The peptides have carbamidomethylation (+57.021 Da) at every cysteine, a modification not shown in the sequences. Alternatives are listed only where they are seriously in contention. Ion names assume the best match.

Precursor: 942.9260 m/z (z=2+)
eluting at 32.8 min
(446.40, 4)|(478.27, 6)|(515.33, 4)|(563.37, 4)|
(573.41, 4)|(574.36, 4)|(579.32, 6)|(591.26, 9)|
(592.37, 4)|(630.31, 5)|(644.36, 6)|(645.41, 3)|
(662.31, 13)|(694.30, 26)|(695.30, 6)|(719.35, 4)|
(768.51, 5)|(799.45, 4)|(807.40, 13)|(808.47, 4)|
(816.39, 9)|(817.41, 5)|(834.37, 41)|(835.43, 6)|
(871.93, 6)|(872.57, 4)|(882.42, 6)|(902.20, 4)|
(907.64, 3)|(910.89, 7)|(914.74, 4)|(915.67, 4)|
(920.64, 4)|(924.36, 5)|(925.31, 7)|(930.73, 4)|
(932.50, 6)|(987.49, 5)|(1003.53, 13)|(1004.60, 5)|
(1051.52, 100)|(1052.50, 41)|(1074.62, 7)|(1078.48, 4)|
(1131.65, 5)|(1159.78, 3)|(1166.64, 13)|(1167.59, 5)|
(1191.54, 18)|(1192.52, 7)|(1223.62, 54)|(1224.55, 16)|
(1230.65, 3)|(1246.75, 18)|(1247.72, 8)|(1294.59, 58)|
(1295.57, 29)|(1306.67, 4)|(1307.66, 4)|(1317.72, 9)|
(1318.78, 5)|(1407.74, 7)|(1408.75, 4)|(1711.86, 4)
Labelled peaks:
y8 1051.52
y11 1294.59
y10 1223.62
y8 isotope 1052.50
b8 834.37
y11 isotope 1295.57
y5 694.30
b11 1191.54
y10 isotope 1224.55
y9 1166.64
b6 662.31
y6 807.40
b5 591.26
b8-H2O 816.39
y12 1407.74
b11 isotope 1192.52
b6-H2O 644.36
b4 478.27
y5 isotope 695.30
b8 isotope 835.43
y4 579.32
y9 isotope 1167.59
y13(2+) 768.51
b5-H2O 573.41
y6 isotope 808.47
b7 719.35
a5 563.37
b10 1078.48
y12 isotope 1408.75
b5 isotope 592.37
b12 isotope 1307.66
b12 1306.67
Possible sequences:
1. FSDQIAGDPFIDM[Oxidation]QER | 0.99
Chemical formula: C81H121N21O29S
Calculated mass: 1883.8360 Da
Mass error: +0.8 ppm
Explained intensity: 75%
Bonds covered: 9 of 15
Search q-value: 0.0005
Order taken from the database: F1-D3, P9-F10, M13-R16

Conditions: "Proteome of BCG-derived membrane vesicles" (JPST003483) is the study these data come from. Origin (species): Mycobacterium tuberculosis variant bovis BCG. The sample: strain: BCG; material: membrane vesicles; extract: SDS-PAGE in-gel tryptic digest. The sample was digested using trypsin. Instrument: LTQ Orbitrap Velos Pro. MS2 resolution: low (0.5 m/z tolerance).